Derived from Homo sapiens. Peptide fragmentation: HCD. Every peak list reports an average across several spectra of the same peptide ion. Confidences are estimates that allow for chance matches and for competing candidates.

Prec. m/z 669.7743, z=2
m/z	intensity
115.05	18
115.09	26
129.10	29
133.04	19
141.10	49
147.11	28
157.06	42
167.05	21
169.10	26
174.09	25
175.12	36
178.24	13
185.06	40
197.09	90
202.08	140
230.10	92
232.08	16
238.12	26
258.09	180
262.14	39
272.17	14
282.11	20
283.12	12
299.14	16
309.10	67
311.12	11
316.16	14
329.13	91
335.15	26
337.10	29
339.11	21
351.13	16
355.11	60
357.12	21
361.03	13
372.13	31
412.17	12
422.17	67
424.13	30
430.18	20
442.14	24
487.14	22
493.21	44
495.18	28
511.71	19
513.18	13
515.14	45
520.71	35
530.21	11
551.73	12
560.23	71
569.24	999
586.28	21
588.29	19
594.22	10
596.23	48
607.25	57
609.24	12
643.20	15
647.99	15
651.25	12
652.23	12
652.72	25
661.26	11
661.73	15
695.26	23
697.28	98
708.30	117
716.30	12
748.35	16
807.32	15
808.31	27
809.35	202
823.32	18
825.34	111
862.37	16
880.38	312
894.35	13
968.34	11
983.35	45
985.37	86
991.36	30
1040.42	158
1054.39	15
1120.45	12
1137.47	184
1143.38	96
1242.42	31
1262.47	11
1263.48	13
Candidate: SNPC(cam)ATTNAC(cam)DK, 0.99
Chemical formula: C50H83N17O22S2
Monoisotopic mass: 1337.5340 Da
Explained intensity: 65%
Cleavages seen: 10 of 11
Residues whose order the peaks leave open: S1-N2
Peak assignments: y1-H2O = 129.10; imm. C(cam) = 133.04; y1 = 147.11; a2 = 174.09; b2-NH3 = 185.06; b2 = 202.08; int(PC(cam)-CO) = 230.10; int(C(cam)A) = 232.08; int(PC(cam)) = 258.09; y2 = 262.14; b3-NH3 = 282.11; b3 = 299.14; int(PC(cam)A) = 329.13; int(NPC(cam)) = 372.13; y3 = 422.17; int(PC(cam)AT) = 430.18; b4-NH3 = 442.14; y4 = 493.21; y9-H2O^2 = 511.71; b5-NH3 = 513.18; y9^2 = 520.71; b5 = 530.21; y10-H2O^2 = 560.23; y10^2 = 569.24; y5 = 607.25; parent-NH3^2 = 661.26; y6 = 708.30; y7 = 809.35; y8-H2O = 862.37; y8 = 880.38; y9 = 1040.42; y10-NH3 = 1120.45; y10 = 1137.47